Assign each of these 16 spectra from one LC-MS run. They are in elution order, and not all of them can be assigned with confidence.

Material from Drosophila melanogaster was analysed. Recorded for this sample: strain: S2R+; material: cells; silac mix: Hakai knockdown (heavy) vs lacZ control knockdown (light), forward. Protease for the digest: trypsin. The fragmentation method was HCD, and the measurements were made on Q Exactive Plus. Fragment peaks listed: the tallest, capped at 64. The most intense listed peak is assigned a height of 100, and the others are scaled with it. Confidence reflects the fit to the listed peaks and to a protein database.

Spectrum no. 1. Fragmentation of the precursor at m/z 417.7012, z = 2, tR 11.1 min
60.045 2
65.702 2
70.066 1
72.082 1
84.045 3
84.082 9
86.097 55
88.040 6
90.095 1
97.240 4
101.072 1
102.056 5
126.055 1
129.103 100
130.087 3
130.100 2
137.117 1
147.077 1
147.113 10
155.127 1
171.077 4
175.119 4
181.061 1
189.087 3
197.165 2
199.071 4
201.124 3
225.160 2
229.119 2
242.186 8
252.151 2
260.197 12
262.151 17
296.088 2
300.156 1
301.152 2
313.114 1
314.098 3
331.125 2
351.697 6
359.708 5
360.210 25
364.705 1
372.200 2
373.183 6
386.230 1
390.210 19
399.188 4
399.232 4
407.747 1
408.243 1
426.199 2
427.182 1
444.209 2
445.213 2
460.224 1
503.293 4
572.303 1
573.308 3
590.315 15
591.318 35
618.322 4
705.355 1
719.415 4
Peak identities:
175.119 y1 +R
262.151 y2 +S
390.210 y3 +Q
503.293 y4 +L
252.151 y4^2+
618.322 y5 +D
705.355 y6 +S
372.200 y3-18
373.183 y3-17
301.152 y5-17^2+
199.071 b2-18
314.098 b3-18
427.182 b4-18
102.056 a1
189.087 a2
444.209 internal SDLQ
60.045 Imm-S
84.045 Imm-E-18
86.097 Imm-L/I
88.040 Imm-D
101.072 Imm-Q
Potential peptides:
1. ESDLQSR, probability 99%
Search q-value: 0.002 | Observed mass: 833.388 Da

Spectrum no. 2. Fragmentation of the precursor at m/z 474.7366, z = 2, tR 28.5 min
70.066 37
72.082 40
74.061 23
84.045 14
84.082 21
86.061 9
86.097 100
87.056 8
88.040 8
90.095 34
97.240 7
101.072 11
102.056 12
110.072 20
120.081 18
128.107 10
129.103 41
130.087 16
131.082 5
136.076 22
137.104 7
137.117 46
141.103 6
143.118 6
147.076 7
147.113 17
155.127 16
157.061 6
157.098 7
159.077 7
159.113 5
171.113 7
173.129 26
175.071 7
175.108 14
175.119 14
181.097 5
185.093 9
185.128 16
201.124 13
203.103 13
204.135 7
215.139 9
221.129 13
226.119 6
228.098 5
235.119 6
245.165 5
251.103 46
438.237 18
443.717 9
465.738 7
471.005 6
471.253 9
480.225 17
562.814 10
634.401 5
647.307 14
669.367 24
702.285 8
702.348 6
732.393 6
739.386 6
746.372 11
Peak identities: no ion series assigned
Potential peptides: unassigned
Observed mass: 947.459 Da

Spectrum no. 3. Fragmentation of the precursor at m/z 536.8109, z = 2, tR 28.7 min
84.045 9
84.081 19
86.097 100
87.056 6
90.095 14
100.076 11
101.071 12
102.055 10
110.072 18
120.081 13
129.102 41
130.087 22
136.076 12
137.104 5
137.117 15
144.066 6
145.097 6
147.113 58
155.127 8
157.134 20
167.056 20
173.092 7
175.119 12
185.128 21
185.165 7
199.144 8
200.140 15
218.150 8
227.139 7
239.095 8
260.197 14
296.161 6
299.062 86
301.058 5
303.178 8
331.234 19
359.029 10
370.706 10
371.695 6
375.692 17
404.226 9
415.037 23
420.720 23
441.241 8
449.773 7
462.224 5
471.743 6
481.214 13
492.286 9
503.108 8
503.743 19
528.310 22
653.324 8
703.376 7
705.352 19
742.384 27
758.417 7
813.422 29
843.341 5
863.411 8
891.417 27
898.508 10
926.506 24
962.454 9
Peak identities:
147.113 y1 +K
260.197 y2 +L
331.234 y3 +A
742.384 b6
371.695 b6^2+
813.422 b7 +A
926.506 b8 +L
129.102 y1-18
130.087 y1-17
898.508 y8-18
84.045 Imm-Q-17
84.081 Imm-K-17
86.097 Imm-L/I
101.071 Imm-Q
Potential peptides:
1. RQTQLDALK, probability 40%
Observed mass: 1071.607 Da

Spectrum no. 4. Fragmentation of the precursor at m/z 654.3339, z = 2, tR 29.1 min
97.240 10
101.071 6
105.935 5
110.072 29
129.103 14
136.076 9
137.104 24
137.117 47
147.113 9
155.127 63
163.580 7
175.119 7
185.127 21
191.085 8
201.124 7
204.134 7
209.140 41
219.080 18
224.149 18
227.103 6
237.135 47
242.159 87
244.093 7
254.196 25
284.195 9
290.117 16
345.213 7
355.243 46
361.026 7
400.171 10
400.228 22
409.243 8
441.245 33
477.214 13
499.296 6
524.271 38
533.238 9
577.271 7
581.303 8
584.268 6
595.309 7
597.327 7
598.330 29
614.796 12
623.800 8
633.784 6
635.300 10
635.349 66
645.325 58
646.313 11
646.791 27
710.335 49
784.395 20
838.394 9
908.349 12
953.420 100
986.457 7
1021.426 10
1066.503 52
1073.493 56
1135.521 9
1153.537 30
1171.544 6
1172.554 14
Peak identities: no ion series assigned
Potential peptides: unidentified
Observed mass: 1306.653 Da

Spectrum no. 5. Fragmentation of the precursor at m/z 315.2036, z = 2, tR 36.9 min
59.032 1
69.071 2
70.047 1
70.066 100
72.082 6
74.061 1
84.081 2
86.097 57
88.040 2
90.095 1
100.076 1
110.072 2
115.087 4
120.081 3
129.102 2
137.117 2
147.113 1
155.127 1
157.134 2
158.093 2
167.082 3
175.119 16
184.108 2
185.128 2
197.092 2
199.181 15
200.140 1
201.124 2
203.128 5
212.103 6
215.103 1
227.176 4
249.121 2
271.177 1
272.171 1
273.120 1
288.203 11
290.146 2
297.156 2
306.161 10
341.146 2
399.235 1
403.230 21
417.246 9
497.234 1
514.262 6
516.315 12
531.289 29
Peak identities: no ion series assigned
Potential peptides: unknown
Observed mass: 628.393 Da

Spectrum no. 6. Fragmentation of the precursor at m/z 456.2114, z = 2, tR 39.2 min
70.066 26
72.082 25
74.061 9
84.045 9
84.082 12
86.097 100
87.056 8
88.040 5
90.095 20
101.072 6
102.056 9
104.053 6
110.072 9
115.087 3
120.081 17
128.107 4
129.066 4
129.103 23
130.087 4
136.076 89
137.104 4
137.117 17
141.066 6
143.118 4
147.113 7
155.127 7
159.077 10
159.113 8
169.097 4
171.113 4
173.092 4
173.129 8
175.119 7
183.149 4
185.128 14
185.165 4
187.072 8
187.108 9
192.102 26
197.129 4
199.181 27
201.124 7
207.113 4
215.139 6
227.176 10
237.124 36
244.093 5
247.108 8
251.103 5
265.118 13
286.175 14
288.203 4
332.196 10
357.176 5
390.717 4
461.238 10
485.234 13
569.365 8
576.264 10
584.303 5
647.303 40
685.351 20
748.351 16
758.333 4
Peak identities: no ion series assigned
Potential peptides: no reliable match
Observed mass: 910.408 Da

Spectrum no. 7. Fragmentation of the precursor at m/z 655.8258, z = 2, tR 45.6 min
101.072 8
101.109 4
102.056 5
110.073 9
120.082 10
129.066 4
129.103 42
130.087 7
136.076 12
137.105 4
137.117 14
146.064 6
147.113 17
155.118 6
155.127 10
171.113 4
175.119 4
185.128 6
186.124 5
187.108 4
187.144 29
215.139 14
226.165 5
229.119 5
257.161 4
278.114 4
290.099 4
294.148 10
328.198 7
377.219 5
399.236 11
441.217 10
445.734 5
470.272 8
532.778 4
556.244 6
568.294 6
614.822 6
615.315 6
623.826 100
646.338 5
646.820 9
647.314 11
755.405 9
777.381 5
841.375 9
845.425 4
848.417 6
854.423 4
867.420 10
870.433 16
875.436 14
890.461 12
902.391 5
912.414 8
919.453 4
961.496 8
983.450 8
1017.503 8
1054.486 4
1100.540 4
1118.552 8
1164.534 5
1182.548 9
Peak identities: no ion series assigned
Potential peptides: unknown
Observed mass: 1309.637 Da

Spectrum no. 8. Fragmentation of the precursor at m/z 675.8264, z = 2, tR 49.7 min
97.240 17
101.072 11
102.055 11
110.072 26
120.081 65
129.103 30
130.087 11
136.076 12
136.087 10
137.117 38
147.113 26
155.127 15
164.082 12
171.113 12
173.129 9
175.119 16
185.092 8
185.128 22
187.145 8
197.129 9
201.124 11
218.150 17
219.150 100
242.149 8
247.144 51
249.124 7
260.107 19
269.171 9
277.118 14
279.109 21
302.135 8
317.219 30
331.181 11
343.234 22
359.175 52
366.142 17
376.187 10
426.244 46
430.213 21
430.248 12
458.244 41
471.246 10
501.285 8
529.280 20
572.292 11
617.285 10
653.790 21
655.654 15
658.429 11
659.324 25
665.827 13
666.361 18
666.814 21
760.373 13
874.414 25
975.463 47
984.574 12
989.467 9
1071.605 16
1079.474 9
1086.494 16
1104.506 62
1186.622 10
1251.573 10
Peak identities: no ion series assigned
Potential peptides: not identified
Observed mass: 1349.638 Da

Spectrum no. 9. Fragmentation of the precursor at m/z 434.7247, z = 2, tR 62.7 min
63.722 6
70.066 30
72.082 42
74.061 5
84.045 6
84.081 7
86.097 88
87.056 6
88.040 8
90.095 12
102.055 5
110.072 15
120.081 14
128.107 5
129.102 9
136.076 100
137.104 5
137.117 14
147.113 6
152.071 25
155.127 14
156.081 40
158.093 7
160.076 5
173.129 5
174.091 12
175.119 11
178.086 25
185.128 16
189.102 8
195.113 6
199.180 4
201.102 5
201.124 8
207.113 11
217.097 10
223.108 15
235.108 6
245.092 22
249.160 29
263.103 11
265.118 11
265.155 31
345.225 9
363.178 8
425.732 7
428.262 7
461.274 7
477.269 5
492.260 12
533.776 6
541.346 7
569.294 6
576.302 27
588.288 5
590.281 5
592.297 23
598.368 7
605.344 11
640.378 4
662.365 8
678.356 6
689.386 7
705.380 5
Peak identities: no ion series assigned
Potential peptides: unknown
Observed mass: 867.435 Da

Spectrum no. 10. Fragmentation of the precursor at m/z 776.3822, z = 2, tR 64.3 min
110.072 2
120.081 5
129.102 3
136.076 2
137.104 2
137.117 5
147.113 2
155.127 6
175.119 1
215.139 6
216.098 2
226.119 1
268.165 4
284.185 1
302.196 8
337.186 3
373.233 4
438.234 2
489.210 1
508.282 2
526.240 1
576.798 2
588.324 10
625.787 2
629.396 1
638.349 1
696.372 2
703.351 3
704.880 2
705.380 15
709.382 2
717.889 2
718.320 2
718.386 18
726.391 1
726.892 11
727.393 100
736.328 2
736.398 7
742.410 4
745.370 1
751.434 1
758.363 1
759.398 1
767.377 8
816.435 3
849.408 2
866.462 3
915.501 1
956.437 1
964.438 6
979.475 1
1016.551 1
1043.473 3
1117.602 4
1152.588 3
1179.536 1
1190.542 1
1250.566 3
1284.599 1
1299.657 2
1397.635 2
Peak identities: no ion series assigned
Potential peptides: unidentified
Observed mass: 1550.750 Da

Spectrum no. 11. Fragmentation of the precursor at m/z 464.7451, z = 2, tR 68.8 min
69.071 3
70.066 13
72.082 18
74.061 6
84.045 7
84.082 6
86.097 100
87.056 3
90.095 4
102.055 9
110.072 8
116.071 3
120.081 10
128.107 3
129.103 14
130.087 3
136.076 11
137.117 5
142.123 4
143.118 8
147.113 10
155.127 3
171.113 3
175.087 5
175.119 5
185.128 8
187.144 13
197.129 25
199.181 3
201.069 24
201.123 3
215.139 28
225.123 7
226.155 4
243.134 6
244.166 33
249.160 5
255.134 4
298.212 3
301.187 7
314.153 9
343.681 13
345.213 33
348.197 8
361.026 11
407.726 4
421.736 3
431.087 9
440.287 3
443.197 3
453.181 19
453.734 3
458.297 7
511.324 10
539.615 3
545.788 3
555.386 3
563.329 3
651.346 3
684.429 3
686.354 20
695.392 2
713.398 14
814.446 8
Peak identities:
147.113 y1 +K
244.166 y2 +P
345.213 y3 +T
458.297 y4 +I
686.354 y5 +C(+125.05)
343.681 y5^2+
243.134 b2 +EL
129.103 y1-18
130.087 y1-17
226.155 y2-18
440.287 y4-18
225.123 b2-18
453.181 b3-18
102.055 a1
215.139 a2
443.197 a3
70.066 Imm-P
74.061 Imm-T
84.045 Imm-E-18
84.082 Imm-K-17
86.097 Imm-L/I
Potential peptides:
1. ELC(+125.05)ITPK, probability 85%
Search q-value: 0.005 | Protein match: Granny smith, isoform F (grsm, A0A0C4FEI8) | Observed mass: 927.476 Da

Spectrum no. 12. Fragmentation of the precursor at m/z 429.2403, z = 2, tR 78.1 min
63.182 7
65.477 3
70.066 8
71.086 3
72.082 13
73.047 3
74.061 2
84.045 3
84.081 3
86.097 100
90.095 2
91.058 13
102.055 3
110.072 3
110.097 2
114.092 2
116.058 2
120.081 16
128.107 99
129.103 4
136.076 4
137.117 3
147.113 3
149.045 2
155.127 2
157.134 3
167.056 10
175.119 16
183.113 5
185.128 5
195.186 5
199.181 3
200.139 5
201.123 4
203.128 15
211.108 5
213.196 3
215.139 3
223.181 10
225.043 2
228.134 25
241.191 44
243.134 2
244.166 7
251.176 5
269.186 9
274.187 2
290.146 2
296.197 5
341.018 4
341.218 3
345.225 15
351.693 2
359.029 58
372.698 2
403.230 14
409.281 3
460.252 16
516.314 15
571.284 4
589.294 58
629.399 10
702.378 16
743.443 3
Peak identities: no ion series assigned
Potential peptides: unknown
Observed mass: 856.466 Da
Several fragments fit a peptide of similar m/z: LNILIDR [z=2] - y1 175.119, b2 228.134, y2 290.146, b3 341.218, y3 403.230, y4 516.314, y5 629.399, y6 743.443

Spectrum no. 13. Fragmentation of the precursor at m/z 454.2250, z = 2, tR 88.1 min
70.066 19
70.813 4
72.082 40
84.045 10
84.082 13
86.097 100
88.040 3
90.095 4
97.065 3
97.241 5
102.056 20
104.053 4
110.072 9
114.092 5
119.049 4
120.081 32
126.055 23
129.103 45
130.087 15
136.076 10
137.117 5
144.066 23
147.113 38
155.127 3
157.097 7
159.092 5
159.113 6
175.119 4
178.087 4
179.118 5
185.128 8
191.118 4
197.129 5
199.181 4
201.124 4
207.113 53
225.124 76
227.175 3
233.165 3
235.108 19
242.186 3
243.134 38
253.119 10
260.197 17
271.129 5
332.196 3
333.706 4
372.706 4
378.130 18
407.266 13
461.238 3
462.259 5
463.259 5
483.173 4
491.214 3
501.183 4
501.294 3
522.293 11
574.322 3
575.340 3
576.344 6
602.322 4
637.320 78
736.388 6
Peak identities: no ion series assigned
Potential peptides: no confident match
Observed mass: 906.435 Da

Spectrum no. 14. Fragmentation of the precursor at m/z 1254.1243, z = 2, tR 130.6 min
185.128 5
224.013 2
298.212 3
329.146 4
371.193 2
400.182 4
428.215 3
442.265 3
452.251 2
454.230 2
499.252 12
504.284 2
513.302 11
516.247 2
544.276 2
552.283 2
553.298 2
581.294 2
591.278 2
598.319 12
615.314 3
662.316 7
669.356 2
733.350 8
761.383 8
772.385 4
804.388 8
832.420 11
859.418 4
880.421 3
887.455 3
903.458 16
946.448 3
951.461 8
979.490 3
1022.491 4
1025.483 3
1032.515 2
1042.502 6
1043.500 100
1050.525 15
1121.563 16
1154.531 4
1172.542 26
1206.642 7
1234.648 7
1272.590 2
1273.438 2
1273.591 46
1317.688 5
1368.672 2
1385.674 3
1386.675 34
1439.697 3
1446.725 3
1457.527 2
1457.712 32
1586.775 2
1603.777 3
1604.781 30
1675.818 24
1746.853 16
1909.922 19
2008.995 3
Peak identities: no ion series assigned
Potential peptides: unassigned
Observed mass: 2506.234 Da

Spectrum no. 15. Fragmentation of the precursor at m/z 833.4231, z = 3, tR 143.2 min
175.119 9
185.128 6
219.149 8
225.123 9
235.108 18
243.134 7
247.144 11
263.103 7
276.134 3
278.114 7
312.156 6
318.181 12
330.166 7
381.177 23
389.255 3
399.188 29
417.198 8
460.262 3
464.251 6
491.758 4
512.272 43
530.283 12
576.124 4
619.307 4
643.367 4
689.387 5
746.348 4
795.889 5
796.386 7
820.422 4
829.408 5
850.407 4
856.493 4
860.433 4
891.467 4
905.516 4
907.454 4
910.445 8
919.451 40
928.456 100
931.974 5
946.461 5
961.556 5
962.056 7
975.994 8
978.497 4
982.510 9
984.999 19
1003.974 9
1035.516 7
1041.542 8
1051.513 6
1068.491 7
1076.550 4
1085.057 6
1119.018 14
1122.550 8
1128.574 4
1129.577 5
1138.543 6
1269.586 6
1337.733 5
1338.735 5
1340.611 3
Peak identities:
175.119 y1 +R
460.262 y3 +ER
860.433 y6 +RED
829.408 y13^2+
928.456 y15^2+ +PT
984.999 y16^2+ +L
1041.542 y17^2+ +L
1085.057 y18^2+ +S
1128.574 y19^2+ +S
243.134 b2 +(+42.01)-SL
330.166 b3 +S
417.198 b4 +S
530.283 b5 +L
643.367 b6 +L
1337.733 b13
919.451 y15-18^2+
975.994 y16-18^2+
1076.550 y18-17^2+
225.123 b2-18
312.156 b3-18
399.188 b4-18
512.272 b5-18
185.128 internal AI
1338.735 b13 iso1
Potential peptides:
1. (+42.01)-SLSSLLPTPTNAIWDREDERR, probability 90%
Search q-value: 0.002 | Protein match: Puff-specific protein Bx42 (Bx42, P39736) | Observed mass: 2497.247 Da

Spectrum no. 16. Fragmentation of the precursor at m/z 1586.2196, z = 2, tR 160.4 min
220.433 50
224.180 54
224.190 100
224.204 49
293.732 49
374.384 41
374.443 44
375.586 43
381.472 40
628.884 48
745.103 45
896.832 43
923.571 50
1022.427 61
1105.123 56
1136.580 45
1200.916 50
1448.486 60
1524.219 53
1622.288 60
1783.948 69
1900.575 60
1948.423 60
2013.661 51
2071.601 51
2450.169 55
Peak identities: no ion series assigned
Potential peptides: no confident match
Observed mass: 3170.425 Da